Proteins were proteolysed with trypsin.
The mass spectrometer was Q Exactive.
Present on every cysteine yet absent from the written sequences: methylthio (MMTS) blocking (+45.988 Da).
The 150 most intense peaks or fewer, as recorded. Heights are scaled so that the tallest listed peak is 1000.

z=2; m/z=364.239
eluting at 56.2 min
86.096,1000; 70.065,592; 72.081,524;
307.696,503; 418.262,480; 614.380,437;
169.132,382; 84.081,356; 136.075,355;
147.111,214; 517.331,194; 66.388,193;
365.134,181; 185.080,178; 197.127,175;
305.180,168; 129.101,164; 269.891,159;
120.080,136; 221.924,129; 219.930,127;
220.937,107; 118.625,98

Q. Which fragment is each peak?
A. 70.07 -> immonium P, 72.08 -> immonium V, 84.08 -> immonium K-NH3, 86.10 -> immonium L/I, 129.10 -> y1-H2O, 147.11 -> y1, 169.13 -> int. PV-CO, 197.13 -> int. PV, 305.18 -> y3, 307.70 -> y6++, 418.26 -> y4, 517.33 -> y5, 614.38 -> y6

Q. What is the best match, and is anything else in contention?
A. LPVIASK
Conf.: near certain